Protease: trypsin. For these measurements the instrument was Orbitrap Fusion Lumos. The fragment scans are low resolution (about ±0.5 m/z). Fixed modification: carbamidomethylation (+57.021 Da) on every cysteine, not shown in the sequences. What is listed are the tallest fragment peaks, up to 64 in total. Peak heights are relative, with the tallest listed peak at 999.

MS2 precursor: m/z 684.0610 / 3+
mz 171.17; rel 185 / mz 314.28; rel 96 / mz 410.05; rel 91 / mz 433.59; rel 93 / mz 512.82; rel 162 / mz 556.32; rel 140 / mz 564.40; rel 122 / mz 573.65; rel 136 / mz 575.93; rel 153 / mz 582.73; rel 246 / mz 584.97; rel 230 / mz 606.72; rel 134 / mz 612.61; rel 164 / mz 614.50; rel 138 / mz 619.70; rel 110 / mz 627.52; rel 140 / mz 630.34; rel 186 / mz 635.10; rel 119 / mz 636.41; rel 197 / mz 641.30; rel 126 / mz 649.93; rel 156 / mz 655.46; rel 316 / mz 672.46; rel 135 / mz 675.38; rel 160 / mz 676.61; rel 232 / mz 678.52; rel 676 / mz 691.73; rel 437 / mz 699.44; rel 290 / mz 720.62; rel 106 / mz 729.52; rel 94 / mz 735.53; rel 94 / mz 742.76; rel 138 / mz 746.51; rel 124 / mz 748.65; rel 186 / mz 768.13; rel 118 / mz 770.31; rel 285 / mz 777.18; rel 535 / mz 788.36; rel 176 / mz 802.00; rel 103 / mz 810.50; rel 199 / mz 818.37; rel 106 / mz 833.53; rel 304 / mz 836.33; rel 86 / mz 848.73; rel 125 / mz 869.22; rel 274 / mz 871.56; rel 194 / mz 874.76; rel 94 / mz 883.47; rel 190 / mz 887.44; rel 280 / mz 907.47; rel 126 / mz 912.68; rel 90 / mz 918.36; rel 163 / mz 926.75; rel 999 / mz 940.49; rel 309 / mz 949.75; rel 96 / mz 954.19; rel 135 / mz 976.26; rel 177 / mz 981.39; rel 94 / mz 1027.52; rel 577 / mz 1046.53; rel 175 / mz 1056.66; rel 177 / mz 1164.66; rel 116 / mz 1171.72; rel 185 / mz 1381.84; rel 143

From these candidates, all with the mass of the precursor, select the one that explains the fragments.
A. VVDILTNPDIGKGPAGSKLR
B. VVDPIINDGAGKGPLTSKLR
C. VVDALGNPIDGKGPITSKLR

C = VVDALGNPIDGKGPITSKLR. How many b and y ions match? 6 for A, 9 for B and 13 for C.

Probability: 99%
Peaks accounted for:
171.17 a2
314.28 b3
556.32 y16^3
678.52 precursor-18^3
691.73 y13^2
699.44 y6-18
748.65 y14^2
768.13 y15-18^2
777.18 y15^2
818.37 b17^2
833.53 y16^2
869.22 y17^2
871.56 y8
926.75 y18^2
976.26 y19^2
1056.66 y10
1171.72 y11
1381.84 y13